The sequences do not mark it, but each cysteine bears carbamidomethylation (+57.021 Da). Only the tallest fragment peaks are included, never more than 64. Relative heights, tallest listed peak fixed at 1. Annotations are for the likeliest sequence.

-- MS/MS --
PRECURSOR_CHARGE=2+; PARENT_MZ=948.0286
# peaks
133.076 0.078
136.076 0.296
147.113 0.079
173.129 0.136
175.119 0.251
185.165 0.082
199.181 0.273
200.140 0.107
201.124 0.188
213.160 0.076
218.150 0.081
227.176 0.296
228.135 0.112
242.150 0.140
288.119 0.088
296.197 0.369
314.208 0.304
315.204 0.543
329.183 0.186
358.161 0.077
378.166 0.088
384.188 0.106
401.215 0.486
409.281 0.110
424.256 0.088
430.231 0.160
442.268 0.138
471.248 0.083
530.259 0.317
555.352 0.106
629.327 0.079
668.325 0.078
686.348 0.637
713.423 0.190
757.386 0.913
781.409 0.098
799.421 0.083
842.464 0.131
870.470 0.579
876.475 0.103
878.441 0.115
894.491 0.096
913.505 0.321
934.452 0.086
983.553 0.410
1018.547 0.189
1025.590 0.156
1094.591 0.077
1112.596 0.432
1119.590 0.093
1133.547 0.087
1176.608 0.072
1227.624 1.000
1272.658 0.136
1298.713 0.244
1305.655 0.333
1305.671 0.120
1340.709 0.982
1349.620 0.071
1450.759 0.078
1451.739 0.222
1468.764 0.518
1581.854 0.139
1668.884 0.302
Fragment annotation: 1227.624 = y11; 1340.709 = y12; 757.386 = y7; 686.348 = y6; 870.470 = y8; 1468.764 = y13; 401.215 = y3; 1112.596 = y10; 983.553 = y9; 296.197 = b3-H2O; 530.259 = y4; 314.208 = b3; 1668.884 = y15; 227.176 = b2; 199.181 = a2; 175.119 = y1; 1451.739 = y13-NH3; 201.124 = internal-LS; 329.183 = internal-SLQ; 1025.590 = b9; 242.150 = internal-LQ; 1581.854 = y14; 442.268 = internal-LSLQ; 173.129 = internal-LS-CO; 228.135 = internal-AGV; 409.281 = b4-H2O; 384.188 = y3-NH3; 555.352 = b5; 894.491 = b8-H2O; 471.248 = internal-LDEL; 629.327 = y5; 1450.759 = y13-H2O; 1094.591 = y10-H2O; 358.161 = internal-LDE
Putative IDs: {"LLSLQLDELIAGVEPER": "high, 99%"}
Chemical formula: C84H143N21O28
Theoretical neutral mass: 1894.0411 Da
Precursor mass error: +0.8 ppm
Cleavages seen: 14 of 16
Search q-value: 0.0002
From protein: DNA integrity scanning protein DisA (disA, A0ABY3Z5Z6)
Species: Streptomyces rimosus
Measured neutral mass: 1894.043 Da

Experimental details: This one is from Streptomyces rimosus subsp. rimosus. Conditions of this sample: material: cells. The protein sample was treated with trypsin for digestion. Run on Q Exactive HF. Processing: isotope clusters collapsed and converted to charge 1; other peaks left as measured.